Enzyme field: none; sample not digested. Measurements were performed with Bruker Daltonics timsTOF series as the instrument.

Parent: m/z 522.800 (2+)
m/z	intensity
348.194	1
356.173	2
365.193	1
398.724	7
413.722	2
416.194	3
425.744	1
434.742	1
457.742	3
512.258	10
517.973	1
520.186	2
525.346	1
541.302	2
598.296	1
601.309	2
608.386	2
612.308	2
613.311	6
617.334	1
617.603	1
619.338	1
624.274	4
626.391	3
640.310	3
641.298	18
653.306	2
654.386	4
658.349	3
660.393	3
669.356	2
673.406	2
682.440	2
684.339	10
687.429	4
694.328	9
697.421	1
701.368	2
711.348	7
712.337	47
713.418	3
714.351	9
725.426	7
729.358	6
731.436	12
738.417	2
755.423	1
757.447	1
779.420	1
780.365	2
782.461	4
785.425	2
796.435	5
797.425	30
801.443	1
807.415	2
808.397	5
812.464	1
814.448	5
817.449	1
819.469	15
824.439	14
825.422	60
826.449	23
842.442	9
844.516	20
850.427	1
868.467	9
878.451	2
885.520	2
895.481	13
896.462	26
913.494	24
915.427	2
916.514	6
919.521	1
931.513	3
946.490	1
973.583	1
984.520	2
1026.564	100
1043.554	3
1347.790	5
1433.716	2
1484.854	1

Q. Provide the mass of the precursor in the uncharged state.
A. The neutral mass is 1043.585 Da, from (m/z − 1.00728) × 2.

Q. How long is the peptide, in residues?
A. 10 residues in total.

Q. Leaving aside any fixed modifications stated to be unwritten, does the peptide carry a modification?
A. No.

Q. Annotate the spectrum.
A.
541.302 → b5
626.391 → a6
654.386 → b6
660.393 → y6
697.421 → a7
713.418 → y7-H2O
725.426 → b7
731.436 → y7
826.449 → b8
844.516 → y8
895.481 → b9-H2O
896.462 → b9-NH3
913.494 → b9
973.583 → y9

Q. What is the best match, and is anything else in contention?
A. AELARIATSL
Confidence: 0.99

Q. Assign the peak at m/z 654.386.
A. You are looking at b6 at m/z 654.386, which corresponds to the first 6 residues (AELARI), charge 1+.

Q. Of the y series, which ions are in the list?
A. y6, y7, y8 and y9.